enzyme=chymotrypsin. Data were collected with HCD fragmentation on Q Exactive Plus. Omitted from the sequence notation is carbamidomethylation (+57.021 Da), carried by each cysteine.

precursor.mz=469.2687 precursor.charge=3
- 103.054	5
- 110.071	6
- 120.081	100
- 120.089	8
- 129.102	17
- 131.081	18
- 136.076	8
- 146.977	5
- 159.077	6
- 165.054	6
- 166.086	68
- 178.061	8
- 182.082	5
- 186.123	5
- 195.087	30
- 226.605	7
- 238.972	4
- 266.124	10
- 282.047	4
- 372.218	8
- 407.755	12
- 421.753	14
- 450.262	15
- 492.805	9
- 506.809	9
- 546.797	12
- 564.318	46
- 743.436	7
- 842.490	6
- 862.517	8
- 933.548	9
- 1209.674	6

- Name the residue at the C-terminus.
  Phenylalanine, symbol F.

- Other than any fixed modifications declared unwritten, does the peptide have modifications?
  None.

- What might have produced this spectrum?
  1. GHAKVHLVGIDIF (99%)

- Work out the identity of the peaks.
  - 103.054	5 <?>
- 110.071	6 <immonium H>
- 120.081	100 <immonium F>
- 120.089	8 <?>
- 129.102	17 <?>
- 131.081	18 <?>
- 136.076	8 <?>
- 146.977	5 <?>
- 159.077	6 <?>
- 165.054	6 <?>
- 166.086	68 <y1>
- 178.061	8 <?>
- 182.082	5 <?>
- 186.123	5 <?>
- 195.087	30 <b2>
- 226.605	7 <?>
- 238.972	4 <?>
- 266.124	10 <b3>
- 282.047	4 <?>
- 372.218	8 <b7++>
- 407.755	12 <?>
- 421.753	14 <b8++>
- 450.262	15 <b9++>
- 492.805	9 <?>
- 506.809	9 <b10++>
- 546.797	12 <?>
- 564.318	46 <b11++>
- 743.436	7 <b7>
- 842.490	6 <b8>
- 862.517	8 <?>
- 933.548	9 <?>
- 1209.674	6 <?>

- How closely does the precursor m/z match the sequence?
  From the calculated m/z, 469.2699, an error of -2.5 ppm follows.